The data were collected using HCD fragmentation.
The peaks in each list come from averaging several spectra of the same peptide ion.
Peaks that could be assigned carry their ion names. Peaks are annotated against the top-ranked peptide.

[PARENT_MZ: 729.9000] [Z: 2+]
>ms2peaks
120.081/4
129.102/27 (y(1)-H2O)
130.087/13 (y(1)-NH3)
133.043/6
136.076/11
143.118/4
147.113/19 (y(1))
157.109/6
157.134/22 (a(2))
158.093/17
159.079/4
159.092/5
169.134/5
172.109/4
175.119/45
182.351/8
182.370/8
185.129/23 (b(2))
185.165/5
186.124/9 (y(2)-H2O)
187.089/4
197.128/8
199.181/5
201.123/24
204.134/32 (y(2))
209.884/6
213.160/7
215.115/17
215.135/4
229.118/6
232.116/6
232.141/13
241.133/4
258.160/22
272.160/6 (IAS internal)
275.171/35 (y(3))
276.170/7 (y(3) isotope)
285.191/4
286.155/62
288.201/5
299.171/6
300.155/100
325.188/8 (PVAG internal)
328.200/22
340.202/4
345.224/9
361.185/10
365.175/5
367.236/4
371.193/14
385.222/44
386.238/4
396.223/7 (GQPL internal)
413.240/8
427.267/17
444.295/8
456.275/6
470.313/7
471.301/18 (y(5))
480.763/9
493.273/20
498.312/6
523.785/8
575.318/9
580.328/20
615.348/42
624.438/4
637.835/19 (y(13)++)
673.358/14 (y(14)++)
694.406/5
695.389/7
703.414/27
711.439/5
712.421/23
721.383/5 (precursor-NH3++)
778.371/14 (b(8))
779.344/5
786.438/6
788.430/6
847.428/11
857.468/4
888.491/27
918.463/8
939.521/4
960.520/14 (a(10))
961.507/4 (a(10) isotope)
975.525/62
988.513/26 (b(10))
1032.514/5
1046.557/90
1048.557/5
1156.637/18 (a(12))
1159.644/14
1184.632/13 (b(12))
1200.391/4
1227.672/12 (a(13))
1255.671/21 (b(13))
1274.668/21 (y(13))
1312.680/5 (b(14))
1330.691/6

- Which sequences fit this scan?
  LADIASGQPLPVAGK with a sodium ion in place of a proton (+21.982 Da) (unlocalised)
Match probability: 99%

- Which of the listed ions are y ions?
  y1, y2, y3, y5, y13 and y14.

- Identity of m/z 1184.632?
  m/z 1184.632 is b(12): the first 12 residues (LADIASGQPLPV), charge 1+.

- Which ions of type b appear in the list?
  b2, b8, b10, b12, b13 and b14.

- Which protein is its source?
  Molybdopterin molybdenumtransferase (moeA, P12281), residues 65 to 79.